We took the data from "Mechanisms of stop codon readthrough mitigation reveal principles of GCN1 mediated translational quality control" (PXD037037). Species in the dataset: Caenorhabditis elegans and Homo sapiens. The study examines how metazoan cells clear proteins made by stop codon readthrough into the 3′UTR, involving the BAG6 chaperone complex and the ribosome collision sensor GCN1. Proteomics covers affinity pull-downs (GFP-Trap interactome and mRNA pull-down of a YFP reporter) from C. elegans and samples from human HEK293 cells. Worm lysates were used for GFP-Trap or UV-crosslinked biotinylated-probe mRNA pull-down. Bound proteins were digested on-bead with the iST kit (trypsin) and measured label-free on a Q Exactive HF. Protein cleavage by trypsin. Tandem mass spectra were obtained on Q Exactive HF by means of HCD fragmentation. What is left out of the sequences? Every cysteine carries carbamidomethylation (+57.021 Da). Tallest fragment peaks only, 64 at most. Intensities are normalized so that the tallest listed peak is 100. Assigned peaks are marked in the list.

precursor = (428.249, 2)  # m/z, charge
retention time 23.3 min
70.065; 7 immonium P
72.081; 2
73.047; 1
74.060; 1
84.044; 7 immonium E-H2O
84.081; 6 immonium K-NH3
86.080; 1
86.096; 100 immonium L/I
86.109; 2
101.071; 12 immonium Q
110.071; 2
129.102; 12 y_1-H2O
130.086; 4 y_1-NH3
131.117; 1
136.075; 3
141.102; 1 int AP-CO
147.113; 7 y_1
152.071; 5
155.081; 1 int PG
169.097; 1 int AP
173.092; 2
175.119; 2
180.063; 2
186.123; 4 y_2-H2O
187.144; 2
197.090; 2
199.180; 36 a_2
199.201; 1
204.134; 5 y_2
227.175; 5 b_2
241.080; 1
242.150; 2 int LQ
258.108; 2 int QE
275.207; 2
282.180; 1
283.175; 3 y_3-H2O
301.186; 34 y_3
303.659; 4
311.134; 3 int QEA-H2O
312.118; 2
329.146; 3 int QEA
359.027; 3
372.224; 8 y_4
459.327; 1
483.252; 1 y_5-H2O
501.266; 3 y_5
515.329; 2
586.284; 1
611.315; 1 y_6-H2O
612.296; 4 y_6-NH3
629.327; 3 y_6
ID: LLQEAPGK
Estimated confidence: 0.99
Elemental formula: C38H66N10O12; Observed mass: 854.483 Da; Residues the ladder does not order: none